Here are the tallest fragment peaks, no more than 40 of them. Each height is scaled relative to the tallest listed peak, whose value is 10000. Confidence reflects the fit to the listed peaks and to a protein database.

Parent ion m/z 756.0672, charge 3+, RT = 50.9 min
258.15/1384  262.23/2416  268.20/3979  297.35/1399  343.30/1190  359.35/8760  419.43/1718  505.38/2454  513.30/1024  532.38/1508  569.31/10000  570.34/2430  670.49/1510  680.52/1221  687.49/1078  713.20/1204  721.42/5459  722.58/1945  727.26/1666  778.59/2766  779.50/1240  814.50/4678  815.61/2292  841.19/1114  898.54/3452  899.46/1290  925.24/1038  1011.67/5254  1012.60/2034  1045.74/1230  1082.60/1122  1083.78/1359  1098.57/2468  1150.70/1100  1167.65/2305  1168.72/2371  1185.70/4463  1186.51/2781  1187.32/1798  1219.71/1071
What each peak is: 262.23 = y2, 359.35 = y3, 569.31 = y5, 670.49 = y6, 814.50 = y8, 1168.72 = y12, 505.38 = b2, 898.54 = b5, 1011.67 = b6, 1098.57 = b7, 1185.70 = b8, 727.26 = b11++, 532.38 = y11-H2O++, 1150.70 = y12-H2O, 1167.65 = b8-H2O, 570.34 = y5 isotope, 815.61 = y8 isotope, 899.46 = b5 isotope, 1012.60 = b6 isotope, 1186.51 = b8 isotope
Possible sequences:
  [iTRAQ8plex]-SIYDDISSPGLGSTPLPSR: 99%
Chemical formula: C92[13C]7H160N25[15N]O34 | Intensity explained: 66% | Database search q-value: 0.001 | Protein match: Nucleoporin NUP35 (Nup35, Q68FY1) | Protein positions: 93-111 | Observed mass: 2265.180 Da | Residues whose order the peaks leave open: S1-I2, Y3-D5, P9-L11, G12-S13, P15-L16, S18-R19

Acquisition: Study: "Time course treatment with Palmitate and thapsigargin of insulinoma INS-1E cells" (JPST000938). The sample analysed here came from Rattus rattus. The sample: material: INS-1E insulinoma cells; strain: INS-1E. Enzymatic digestion was performed using trypsin. Run on LTQ Orbitrap Velos, fragmented with CID. Low-resolution MS/MS; allow 0.5 m/z on fragment masses.